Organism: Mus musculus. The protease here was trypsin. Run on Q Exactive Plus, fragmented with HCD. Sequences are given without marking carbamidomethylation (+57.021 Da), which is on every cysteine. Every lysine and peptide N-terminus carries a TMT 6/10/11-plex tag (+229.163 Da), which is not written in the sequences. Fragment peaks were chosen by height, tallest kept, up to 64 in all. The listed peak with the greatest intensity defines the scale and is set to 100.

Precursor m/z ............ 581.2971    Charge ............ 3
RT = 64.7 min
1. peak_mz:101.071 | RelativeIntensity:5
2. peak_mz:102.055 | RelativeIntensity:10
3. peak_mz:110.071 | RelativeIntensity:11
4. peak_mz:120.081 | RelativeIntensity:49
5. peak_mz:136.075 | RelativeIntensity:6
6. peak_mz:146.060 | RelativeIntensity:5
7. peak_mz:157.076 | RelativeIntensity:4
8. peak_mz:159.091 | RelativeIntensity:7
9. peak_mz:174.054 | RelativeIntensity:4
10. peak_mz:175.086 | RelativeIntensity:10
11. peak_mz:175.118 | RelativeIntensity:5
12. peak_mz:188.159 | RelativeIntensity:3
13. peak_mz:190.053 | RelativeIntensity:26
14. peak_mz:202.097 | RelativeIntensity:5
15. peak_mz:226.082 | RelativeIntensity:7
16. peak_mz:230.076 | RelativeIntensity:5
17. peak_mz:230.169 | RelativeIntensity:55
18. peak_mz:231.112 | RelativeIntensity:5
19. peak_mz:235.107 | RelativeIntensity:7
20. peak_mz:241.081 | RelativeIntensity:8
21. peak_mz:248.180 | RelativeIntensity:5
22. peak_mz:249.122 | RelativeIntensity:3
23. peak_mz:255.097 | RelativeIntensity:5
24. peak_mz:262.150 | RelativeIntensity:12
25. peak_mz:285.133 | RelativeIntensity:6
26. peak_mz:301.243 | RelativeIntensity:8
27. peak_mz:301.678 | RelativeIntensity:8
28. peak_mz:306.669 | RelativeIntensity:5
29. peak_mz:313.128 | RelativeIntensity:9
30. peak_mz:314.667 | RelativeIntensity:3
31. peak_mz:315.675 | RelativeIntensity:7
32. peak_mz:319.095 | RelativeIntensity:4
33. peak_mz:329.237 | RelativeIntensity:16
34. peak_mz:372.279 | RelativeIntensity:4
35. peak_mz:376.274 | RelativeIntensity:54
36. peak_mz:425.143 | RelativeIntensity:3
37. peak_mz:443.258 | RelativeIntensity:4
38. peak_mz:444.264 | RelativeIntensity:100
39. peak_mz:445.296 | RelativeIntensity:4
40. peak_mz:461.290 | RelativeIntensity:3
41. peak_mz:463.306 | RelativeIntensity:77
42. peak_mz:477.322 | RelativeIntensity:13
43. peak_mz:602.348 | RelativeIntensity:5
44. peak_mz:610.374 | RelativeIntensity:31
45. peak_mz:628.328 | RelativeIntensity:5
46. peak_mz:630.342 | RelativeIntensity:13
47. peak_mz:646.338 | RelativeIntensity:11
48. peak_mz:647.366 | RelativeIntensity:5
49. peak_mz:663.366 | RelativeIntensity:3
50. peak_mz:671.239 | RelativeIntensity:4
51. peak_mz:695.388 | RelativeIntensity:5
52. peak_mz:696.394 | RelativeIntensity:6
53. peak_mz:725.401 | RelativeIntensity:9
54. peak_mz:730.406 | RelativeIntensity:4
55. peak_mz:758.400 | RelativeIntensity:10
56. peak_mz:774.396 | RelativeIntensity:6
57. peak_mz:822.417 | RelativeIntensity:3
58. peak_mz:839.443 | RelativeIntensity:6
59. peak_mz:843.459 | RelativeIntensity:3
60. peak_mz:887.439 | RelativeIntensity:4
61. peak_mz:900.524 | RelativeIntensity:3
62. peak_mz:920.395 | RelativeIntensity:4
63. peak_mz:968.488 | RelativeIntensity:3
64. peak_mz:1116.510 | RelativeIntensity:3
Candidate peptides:
1. VDW[+15.9949]QENDFSK, 60%
Precursor neutral mass: 1740.869 Da
Marked peaks: 444.264 is b(2)+ | 463.306 is y(2)+ | 230.169 is cleaved tag | 376.274 is y(1)+ | 120.081 is imm F | 610.374 is y(3)+ | 329.237 is b(1)+ | 646.338 is b(3)+ | 102.055 is imm E | 725.401 is y(4)+ | 301.243 is a(1)+ | 159.091 is imm W | 235.107 is int(FS) | 774.396 is b(4)+ | 839.443 is y(5)+ | 230.076 is int(ND) | 101.071 is imm Q | 628.328 is b(3)-H2O+ | 445.296 is y(2)-H2O+ | 822.417 is y(5)-NH3+ | 968.488 is y(6)+